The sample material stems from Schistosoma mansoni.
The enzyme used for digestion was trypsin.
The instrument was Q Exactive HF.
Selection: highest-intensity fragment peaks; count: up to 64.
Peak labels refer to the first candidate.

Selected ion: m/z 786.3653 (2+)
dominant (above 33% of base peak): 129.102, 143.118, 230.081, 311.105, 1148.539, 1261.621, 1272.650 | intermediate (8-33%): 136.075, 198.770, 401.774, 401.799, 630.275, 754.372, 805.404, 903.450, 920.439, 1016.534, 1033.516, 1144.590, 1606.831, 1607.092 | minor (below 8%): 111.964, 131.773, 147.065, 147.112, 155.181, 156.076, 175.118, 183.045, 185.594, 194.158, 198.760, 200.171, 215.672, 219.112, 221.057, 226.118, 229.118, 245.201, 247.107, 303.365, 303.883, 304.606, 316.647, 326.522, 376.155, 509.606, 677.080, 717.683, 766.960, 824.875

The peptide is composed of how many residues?
13 residues in total.

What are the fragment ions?
147.112,y1 +K
805.404,y7
920.439,y8 +D
1033.516,y9 +L
1148.539,y10 +D
1261.621,y11 +I
311.105,b2 +YM[Oxidation]
129.102,y1-H2O
247.107,b2-CH4SO
376.155,int. M[Oxidation]ID
136.075,imm. Y

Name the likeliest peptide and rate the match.
YM[Oxidation]IDLDGTENKEK (0.99)

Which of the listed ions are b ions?
b2.

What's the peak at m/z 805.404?
The ion y7 accounts for m/z 805.404: the last 7 residues (GTENKEK), charge 1+.